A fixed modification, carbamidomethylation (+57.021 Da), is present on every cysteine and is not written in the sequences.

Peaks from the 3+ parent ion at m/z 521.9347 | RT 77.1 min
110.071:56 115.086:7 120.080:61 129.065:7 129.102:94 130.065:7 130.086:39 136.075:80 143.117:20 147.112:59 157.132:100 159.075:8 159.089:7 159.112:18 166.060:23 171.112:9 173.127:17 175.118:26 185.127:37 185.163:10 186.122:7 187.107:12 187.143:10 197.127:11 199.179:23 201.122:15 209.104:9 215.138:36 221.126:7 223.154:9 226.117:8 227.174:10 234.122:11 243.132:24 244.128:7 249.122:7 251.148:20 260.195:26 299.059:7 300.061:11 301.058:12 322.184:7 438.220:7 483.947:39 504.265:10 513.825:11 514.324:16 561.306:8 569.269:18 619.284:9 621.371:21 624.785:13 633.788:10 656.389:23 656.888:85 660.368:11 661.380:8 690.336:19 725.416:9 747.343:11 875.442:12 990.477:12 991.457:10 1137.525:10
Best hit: ALLEFDKQDDELK - 0.99
Modifications: none | Theoretical neutral mass: 1562.7828 Da | Backbone bonds with an ion: 10 of 12
What each peak is: 147.112 -> y1; 260.195 -> y2; 504.265 -> y4; 619.284 -> y5; 747.343 -> y6; 875.442 -> y7; 438.220 -> y7^2; 990.477 -> y8; 1137.525 -> y9; 569.269 -> y9^2; 633.788 -> y10^2; 690.336 -> y11^2; 185.127 -> b2; 129.102 -> y1-18; 130.086 -> y1-17; 186.122 -> y3-18^2; 244.128 -> y4-17^2; 624.785 -> y10-18^2; 157.132 -> a2; 120.080 -> imm. F

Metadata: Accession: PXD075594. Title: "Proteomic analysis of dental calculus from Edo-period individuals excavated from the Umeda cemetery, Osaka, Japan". Sample details: organism: Homo sapiens; material: dental calculus (archaeological). The sample was digested using trypsin. These are HCD spectra acquired on Q Exactive Plus.